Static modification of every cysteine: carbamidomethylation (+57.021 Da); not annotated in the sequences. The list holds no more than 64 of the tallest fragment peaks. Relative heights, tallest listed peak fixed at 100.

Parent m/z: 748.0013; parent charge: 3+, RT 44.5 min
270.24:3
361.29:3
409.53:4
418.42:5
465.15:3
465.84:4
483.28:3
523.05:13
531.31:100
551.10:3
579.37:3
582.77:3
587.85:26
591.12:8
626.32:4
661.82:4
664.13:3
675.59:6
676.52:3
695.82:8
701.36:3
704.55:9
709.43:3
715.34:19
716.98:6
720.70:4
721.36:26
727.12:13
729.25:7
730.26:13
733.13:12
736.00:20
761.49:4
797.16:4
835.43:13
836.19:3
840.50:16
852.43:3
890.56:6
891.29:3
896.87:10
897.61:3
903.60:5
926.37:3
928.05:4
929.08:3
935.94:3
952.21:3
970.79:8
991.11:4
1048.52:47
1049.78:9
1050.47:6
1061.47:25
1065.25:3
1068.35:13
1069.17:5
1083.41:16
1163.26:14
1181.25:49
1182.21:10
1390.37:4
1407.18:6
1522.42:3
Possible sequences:
* GS(ph)PGALSSDSELPENPYSQVK - moderate
* GSPGALS(ph)SDSELPENPYSQVK - very weak
These differ only in where the modification sits.
Protein's organism: Mus musculus
Observed mass: 2240.982 Da
Marked peaks under the best match: [(361.29, "y6 2+"), (465.15, "b6-H3PO4"), (531.31, "y9 2+"), (587.85, "y10 2+"), (591.12, "b12 2+ or b13-H3PO4 2+"), (704.55, "b14 2+"), (715.34, "parent-H3PO4 3+"), (721.36, "y6"), (835.43, "y7"), (840.50, "y15 2+"), (852.43, "b9"), (891.29, "b17 2+"), (896.87, "y16 2+"), (1048.52, "b20 2+"), (1061.47, "y9"), (1068.35, "b11"), (1069.17, "b11 13C"), (1083.41, "b12-H3PO4"), (1181.25, "b12"), (1182.21, "b12 13C")]

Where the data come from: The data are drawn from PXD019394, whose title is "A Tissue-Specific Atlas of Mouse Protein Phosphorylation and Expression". The sample comes from Mus musculus. Recorded for this sample: run type: fraction series; material: testis; extract: phosphopeptides, SCX-IMAC enrichment; fraction: 3. Cleavage enzyme: trypsin. Instrument: LTQ Orbitrap; fragmentation: CID. Fragment m/z values are accurate only to about 0.5.